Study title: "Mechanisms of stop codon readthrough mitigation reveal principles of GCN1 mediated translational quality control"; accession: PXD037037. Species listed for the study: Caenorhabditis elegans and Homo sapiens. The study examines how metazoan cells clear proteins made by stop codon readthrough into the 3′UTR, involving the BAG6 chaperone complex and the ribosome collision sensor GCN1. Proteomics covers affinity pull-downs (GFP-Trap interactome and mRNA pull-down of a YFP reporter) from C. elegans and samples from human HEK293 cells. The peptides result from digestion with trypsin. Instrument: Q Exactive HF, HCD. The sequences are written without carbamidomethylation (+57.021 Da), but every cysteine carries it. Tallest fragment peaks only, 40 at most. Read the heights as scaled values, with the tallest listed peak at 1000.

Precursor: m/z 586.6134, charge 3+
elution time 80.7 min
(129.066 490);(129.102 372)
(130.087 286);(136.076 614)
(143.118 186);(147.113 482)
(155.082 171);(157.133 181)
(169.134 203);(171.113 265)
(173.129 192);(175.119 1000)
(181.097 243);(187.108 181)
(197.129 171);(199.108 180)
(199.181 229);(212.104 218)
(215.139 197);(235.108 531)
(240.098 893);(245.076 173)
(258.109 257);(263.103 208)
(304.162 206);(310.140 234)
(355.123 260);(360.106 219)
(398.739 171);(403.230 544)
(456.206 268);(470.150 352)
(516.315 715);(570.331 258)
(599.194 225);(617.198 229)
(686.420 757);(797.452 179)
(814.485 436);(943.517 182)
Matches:
1) EQDDEPTEQVAIVER | 99%
PTMs: none
Precursor error: +3.9 ppm
Share of listed intensity explained: 61%
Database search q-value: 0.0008
Taxon: Caenorhabditis elegans
Observed mass: 1756.818 Da
Stretches of unproven order: E1-Q2, D3-T7, V10-A11
Assigned peaks: 175.119 is y1, 304.162 is y2, 403.230 is y3, 516.315 is y4, 686.420 is y6, 814.485 is y7, 943.517 is y8, 258.109 is b2, 570.331 is y5-NH3, 797.452 is y7-NH3, 398.739 is y7-H2O^2, 240.098 is b2-H2O, 355.123 is b3-H2O, 470.150 is b4-H2O, 599.194 is b5-H2O, 143.118 is VA-CO internal, 171.113 is VA internal, 181.097 is PT-H2O internal, 199.108 is PT internal, 245.076 is DE internal, 360.106 is DDE internal, 456.206 is PTEQ internal